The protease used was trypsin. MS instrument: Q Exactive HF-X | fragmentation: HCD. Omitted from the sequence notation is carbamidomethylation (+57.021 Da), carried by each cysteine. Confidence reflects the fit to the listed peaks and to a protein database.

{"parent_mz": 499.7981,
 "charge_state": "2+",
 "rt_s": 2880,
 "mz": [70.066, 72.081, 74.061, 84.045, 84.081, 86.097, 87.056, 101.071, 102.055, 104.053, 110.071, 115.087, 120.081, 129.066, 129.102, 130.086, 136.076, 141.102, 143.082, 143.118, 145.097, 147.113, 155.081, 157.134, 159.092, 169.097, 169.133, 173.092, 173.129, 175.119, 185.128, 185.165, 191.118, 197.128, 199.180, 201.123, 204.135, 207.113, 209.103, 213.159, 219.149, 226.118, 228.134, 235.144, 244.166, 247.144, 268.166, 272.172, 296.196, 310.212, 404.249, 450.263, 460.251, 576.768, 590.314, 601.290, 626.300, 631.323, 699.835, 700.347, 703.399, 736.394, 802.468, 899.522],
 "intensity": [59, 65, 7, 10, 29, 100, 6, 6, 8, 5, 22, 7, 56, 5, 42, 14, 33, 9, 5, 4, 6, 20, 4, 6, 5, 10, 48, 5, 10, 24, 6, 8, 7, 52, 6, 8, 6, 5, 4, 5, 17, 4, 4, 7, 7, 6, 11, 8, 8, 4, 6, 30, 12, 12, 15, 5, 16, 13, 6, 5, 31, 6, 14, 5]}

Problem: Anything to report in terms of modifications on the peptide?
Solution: No, nothing to report.

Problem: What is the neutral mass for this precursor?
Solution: The calculation (m/z − 1.00728) × 2 returns 997.582 Da.

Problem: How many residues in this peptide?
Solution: 10 residues.

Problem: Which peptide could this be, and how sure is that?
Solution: VPVIGETGVK
Confidence in the match: 99%

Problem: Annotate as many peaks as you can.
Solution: 70.066 immonium P; 72.081 immonium V; 74.061 immonium T; 84.045 immonium E-18; 84.081 immonium K-17; 86.097 immonium L/I; 102.055 immonium E; 129.102 y1-18; 130.086 y1-17; 147.113 y1; 169.133 a2; 185.165 int VI-28; 197.128 b2; 213.159 int VI; 296.196 b3; 310.212 int PVI; 404.249 y4; 450.263 y9^2; 590.314 y6; 703.399 y7; 802.468 y8; 899.522 y9

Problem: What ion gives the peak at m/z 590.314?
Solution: The m/z 590.314 peak is y6, meaning the last 6 residues (GETGVK), charge 1+.